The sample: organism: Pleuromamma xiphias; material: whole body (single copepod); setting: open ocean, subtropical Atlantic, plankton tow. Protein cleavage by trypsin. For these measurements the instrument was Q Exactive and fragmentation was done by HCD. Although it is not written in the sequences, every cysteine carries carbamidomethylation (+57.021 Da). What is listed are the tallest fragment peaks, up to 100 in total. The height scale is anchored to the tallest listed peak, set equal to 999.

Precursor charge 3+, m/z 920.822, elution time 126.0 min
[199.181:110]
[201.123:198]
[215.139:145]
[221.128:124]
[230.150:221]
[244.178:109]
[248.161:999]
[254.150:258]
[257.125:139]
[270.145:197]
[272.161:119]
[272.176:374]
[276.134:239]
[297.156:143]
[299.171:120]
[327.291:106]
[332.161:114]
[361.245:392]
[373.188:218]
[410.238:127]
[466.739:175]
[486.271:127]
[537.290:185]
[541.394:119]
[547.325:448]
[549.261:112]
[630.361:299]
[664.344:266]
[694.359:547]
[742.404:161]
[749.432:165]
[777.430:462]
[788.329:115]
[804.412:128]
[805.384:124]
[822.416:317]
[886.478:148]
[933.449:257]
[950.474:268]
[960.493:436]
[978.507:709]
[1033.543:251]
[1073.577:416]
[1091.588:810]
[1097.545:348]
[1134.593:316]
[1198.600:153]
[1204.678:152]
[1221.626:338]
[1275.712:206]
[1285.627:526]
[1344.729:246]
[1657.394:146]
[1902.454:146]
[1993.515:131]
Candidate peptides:
1) KYSVWIGGSILASLSTFQQM[Oxidation]WITK (more likely than not, 75%)
2) none of these (less likely, 25%)
Neutral mass: 2759.444 Da
Peak annotations: 201.123 = internal-SI | 215.139 = internal-IT | 230.150 = y2-H2O | 248.161 = y2 | 254.150 = internal-LAS-H2O | 257.125 = internal-QQ | 272.161 = internal-LAS | 276.134 = internal-FQ | 361.245 = y3 | 373.188 = internal-SVW | 466.739 = y7-H2O^2 | 486.271 = internal-SVWI | 537.290 = b10-H2O^2 | 547.325 = y4 | 630.361 = y5-CH4SO | 664.344 = b5 | 694.359 = y5 | 749.432 = a6 | 777.430 = b6 | 804.412 = y6-H2O | 805.384 = y6-NH3 | 822.416 = y6 | 886.478 = y7-CH4SO | 933.449 = y7-NH3 | 950.474 = y7 | 960.493 = b9-H2O | 978.507 = b9 | 1033.543 = y8-CH4SO | 1073.577 = b10-H2O | 1091.588 = b10 | 1097.545 = y8 | 1134.593 = y9-CH4SO | 1198.600 = y9 | 1204.678 = b11 | 1221.626 = y10-CH4SO | 1275.712 = b12 | 1285.627 = y10 | 1344.729 = b13-H2O